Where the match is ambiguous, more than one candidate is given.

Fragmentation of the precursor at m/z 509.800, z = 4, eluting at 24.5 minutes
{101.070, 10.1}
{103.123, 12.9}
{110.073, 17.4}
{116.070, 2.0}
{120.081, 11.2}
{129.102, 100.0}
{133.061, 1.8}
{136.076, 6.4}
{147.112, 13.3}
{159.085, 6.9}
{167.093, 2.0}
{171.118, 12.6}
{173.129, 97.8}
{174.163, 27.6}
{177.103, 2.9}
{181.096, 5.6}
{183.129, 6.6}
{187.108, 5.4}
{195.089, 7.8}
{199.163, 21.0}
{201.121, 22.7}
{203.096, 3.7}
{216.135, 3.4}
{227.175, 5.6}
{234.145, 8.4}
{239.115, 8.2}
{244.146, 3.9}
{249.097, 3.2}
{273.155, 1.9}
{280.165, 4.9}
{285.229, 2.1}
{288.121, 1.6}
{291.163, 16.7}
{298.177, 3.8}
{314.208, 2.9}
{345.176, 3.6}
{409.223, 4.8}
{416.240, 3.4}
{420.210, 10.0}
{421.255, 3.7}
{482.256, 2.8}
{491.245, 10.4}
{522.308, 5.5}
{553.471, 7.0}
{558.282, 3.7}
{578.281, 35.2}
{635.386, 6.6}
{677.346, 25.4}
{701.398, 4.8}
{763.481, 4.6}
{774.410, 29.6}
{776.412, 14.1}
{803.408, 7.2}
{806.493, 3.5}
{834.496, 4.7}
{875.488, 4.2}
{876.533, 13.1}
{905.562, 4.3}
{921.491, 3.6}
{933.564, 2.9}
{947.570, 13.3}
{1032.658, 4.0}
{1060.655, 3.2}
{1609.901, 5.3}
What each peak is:
110.073 H immonium
129.102 y1-H2O+
147.112 y1+
167.093 HG-CO internal
173.129 a2+
187.108 VS internal
195.089 HG internal
201.121 b2+
216.135 y2-H2O+
227.175 II internal
234.145 y2+
239.115 TH internal
273.155 y3-H2O+
280.165 PTV-H2O internal
288.121 SAE internal
291.163 y3+
298.177 PTV internal
314.208 b3+
409.223 ITHG internal
420.210 y4+
491.245 y5+
522.308 b10-NH3++
578.281 y6+
677.346 y7+
776.412 y8+
875.488 y9+
1032.658 a10+
1060.655 b10+
1609.901 y16+
Call: TVIITHGLKPTVVVSAEGSK
Match probability: 0.99
PTMs: none
Elemental formula: C91H158N24O28
Calculated mass: 2035.1677 Da
Share of listed intensity explained: 63%
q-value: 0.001
Observed mass: 2035.171 Da

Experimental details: The peptides come from proteins digested with trypsin.